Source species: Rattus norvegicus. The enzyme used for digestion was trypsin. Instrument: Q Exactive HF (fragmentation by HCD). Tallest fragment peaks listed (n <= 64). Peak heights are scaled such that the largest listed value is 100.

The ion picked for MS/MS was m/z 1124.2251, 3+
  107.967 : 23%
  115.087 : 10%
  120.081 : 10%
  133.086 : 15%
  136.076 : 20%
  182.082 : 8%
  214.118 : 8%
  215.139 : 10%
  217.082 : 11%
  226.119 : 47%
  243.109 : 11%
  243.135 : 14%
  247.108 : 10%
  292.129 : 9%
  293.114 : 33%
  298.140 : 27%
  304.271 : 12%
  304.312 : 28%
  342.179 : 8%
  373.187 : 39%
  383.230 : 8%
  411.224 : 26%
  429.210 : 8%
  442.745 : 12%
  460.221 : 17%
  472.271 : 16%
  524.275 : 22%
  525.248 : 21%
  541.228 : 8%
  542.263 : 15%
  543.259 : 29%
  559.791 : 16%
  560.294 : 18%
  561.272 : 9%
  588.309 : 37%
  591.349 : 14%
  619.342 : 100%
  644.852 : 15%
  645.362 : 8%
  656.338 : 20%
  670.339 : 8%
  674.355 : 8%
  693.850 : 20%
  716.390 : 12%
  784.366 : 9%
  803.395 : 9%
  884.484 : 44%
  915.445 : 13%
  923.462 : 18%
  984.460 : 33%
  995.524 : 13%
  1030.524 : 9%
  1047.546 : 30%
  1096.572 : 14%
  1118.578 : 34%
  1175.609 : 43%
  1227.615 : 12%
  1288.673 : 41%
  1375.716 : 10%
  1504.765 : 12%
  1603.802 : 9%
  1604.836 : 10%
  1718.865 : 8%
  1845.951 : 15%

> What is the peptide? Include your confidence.
1. [+229.1629]-NQFPPAYAGISEVNQPAELMPQFSTIEY, 0.99

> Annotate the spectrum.
120.08 imm(F)
136.08 imm(Y)
182.08 y(1)
214.12 VN internal
215.14 TI internal
217.08 SE internal
226.12 QP internal
243.11 NQ internal
243.14 EL internal
292.13 YAG internal
293.11 y(2)-H2O
298.14 PAE internal
342.18 FPP internal
373.19 QFP internal
411.22 PAEL internal
429.21 PPAY internal
460.22 PQFS internal
472.27 b(2)
525.25 y(4)
542.26 PAELM internal
591.35 a(3)
619.34 b(3)
716.39 b(4)
884.48 b(6)
984.46 y(8)
1030.52 b(7)-NH3
1047.55 b(7)
1118.58 b(8)
1175.61 b(9)
1288.67 b(10)
1375.72 b(11)
1504.77 b(12)
1603.80 b(13)
1845.95 b(15)

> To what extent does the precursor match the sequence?
The mass error is +3.1 ppm, as the calculated m/z is 1124.2216.